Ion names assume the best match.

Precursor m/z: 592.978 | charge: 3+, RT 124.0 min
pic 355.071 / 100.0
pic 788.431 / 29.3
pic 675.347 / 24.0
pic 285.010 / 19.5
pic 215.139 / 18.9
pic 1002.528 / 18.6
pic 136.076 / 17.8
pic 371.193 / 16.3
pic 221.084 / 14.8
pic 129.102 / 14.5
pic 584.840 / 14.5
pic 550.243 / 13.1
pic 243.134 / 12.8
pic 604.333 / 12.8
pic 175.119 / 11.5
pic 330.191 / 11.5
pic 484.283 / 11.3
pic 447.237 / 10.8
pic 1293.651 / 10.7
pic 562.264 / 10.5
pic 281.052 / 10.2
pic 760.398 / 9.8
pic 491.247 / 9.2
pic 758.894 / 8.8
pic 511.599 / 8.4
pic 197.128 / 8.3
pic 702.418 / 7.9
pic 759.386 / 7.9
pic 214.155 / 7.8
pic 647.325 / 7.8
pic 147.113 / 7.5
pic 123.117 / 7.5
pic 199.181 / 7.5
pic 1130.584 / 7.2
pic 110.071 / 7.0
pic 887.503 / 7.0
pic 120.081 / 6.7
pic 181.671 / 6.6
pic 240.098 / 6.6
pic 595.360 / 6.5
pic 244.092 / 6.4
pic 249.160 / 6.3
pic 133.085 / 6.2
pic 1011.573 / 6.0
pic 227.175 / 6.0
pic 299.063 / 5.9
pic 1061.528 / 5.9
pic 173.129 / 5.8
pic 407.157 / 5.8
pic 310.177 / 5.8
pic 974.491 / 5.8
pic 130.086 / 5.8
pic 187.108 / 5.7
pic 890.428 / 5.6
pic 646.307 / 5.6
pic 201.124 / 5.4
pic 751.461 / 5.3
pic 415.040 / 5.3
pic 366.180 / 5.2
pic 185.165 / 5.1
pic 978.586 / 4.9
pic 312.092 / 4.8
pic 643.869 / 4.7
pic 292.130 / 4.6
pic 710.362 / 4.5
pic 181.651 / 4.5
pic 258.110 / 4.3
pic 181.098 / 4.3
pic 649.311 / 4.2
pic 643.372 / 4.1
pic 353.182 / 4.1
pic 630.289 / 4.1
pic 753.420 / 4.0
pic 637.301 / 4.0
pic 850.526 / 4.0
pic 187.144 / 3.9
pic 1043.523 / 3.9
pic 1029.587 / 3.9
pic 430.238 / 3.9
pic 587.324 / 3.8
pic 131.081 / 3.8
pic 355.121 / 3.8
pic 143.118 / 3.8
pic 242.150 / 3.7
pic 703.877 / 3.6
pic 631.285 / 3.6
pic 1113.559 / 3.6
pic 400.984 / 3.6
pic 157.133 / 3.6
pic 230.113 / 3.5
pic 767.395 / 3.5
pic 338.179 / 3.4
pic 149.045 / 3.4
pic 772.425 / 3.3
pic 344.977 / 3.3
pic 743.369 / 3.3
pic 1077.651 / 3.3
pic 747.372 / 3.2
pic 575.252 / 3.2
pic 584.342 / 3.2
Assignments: {"y1": 147.113, "y2": 310.177, "y3": 447.237, "y4": 562.264, "y5": 675.347, "y5++": 338.179, "y6": 788.431, "y7": 887.503, "y8": 1002.528, "y9": 1130.584, "y10": 1293.651, "y10++": 647.325, "y11++": 703.877, "b2": 243.134, "b3": 371.193, "b7": 890.428, "y1-H2O": 129.102, "y1-NH3": 130.086, "y9-NH3": 1113.559, "y12-H2O++": 758.894, "y12-NH3++": 759.386, "b3-H2O": 353.182, "a2": 215.139, "int(LDH)": 366.180, "int(YQD)": 407.157, "imm. H": 110.071, "imm. Y": 136.076}
Possible sequences:
  LEQIYQDVILDHYK	0.99
Modified residues: none | Elemental formula: C82H125N19O25 | From protein: Possible nitrogen fixation related protein (Rv1465, O53156) | Position in protein: 5-18 | Species: Mycobacterium tuberculosis | Measured neutral mass: 1775.912 Da | Residues whose order the peaks leave open: L1-E2

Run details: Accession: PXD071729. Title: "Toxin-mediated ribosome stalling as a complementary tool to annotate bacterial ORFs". The sample comes from Mycobacterium tuberculosis H37Rv. Cleaved with trypsin. Source instrument: Orbitrap Eclipse.